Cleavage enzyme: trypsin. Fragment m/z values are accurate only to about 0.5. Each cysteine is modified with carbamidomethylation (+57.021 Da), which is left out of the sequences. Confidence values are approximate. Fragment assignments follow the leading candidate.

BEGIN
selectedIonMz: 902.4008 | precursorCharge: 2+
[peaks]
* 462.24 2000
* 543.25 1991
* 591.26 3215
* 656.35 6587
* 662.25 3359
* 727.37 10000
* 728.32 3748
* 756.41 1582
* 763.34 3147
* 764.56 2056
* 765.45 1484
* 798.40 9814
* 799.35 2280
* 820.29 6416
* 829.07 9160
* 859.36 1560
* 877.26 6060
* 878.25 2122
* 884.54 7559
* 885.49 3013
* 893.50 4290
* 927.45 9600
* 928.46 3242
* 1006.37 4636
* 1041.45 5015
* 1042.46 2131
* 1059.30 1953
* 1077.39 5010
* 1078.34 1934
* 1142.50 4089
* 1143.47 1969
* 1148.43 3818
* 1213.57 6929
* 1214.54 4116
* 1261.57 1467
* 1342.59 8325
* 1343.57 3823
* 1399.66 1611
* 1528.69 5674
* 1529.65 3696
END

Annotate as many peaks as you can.
y4 462.24
b4 543.25
y5 591.26
b5 656.35
y6 662.25
b6 727.37
b6 isotope 728.32
y7 763.34
b7 798.40
b7 isotope 799.35
b15^2 829.07
y8-H2O 859.36
y8 877.26
y8 isotope 878.25
precursor-H2O^2 893.50
b8 927.45
b8 isotope 928.46
y9 1006.37
b9 1041.45
b9 isotope 1042.46
y10 1077.39
y10 isotope 1078.34
b10 1142.50
b10 isotope 1143.47
y11 1148.43
b11 1213.57
b11 isotope 1214.54
y12 1261.57
b12 1342.59
b12 isotope 1343.57
b13 1399.66
b14 1528.69
b14 isotope 1529.65

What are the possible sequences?
RQEELAAENTAEGEQE [secure, 99%]

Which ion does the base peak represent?
It is b6 at m/z 727.37: the first 6 residues (RQEELA), charge 1+.

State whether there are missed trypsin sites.
1 skipped, after R1.

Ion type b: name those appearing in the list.
b4, b5, b6, b7, b8, b9, b10, b11, b12, b13, b14 and b15.

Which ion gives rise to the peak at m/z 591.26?
mz=591.26; ion=y5; description=the last 5 residues (EGEQE), charge 1+